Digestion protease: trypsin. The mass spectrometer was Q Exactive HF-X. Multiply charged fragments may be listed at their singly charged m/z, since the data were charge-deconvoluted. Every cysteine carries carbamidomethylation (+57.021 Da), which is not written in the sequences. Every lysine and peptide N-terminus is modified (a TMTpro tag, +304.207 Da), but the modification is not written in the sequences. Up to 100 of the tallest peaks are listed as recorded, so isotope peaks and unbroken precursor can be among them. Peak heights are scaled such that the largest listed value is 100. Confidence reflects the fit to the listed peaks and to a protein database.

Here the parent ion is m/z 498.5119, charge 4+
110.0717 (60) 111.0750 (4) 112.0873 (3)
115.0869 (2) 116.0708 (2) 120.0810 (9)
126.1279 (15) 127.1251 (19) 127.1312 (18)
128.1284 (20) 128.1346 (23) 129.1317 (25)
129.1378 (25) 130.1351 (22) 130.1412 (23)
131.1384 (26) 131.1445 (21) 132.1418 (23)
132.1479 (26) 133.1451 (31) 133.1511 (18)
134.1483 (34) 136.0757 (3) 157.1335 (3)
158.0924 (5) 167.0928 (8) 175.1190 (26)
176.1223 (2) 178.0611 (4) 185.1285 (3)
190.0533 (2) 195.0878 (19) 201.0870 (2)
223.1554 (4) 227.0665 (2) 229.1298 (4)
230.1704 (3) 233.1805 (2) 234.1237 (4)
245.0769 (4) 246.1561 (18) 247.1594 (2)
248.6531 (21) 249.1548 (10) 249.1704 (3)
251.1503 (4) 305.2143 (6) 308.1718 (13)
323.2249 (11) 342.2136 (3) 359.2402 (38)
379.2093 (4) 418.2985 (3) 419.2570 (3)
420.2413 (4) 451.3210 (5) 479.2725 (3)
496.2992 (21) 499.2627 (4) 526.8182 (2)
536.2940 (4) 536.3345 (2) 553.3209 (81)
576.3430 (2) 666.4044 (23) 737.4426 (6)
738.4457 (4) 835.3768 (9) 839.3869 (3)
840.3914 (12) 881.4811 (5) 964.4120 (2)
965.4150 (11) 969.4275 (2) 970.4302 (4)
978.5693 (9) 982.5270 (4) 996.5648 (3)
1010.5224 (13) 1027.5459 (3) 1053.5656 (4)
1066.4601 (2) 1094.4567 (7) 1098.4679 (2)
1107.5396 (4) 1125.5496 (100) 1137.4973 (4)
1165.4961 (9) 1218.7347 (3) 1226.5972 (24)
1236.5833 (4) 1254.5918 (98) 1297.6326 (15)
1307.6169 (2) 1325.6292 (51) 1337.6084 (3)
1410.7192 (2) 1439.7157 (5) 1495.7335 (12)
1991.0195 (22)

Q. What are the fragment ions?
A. y1 = 175.1190, y2 = 246.1561, y3 = 359.2402, y4 = 496.2992, y4(2+) = 248.6531, y5 = 553.3209, y6 = 666.4044, y7 = 737.4426, b1 = 420.2413, b2 = 576.3430, b5 = 881.4811, b6 = 1010.5224, b7 = 1125.5496, b8 = 1254.5918, b9 = 1325.6292, b11 = 1495.7335, y1-NH3 = 158.0924, y2-NH3 = 229.1298, y3-NH3 = 342.2136, y4-NH3 = 479.2725, y5-NH3 = 536.2940, b7-H2O = 1107.5396, b8-H2O = 1236.5833, b9-H2O = 1307.6169, a6 = 982.5270, a8 = 1226.5972, a9 = 1297.6326, precursor = 1991.0195, int AL-CO = 157.1335, int GH-CO = 167.0928, int AL = 185.1285, int GH = 195.0878, int AE = 201.0870, int HI-CO = 223.1554, int ED-H2O = 227.0665, int ED = 245.0769, int HI = 251.1503, int LGH = 308.1718, int ALGH = 379.2093, immonium H = 110.0717, immonium R-NH3 = 112.0873, immonium F = 120.0810, whole tag = 305.2143, reporter ion = 126.1279, reporter ion = 127.1251, reporter ion = 127.1312, reporter ion = 128.1284, reporter ion = 128.1346, reporter ion = 129.1317, reporter ion = 129.1378, reporter ion = 130.1351, reporter ion = 130.1412, reporter ion = 131.1384, reporter ion = 131.1445, reporter ion = 132.1418, reporter ion = 132.1479, reporter ion = 133.1451, reporter ion = 133.1511, reporter ion = 134.1483, immonium H iso1 = 111.0750, y1 iso1 = 176.1223, y2 iso1 = 247.1594, y4(2+) iso1 = 249.1548, y7 iso1 = 738.4457

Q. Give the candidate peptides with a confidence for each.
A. DRFSAEDEALGHIAR
Confidence: 0.99

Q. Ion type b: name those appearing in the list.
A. b1, b2, b5, b6, b7, b8, b9 and b11.

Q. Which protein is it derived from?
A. Leucine-rich repeat flightless-interacting protein 2 (LRRFIP2, A0A9F5ICL1), residues 15 to 29.

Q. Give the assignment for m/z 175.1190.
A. m/z 175.1190 is assigned as y1, that is, the last residue (R), charge 1+.

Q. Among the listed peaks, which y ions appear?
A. y1, y2, y3, y4, y5, y6 and y7.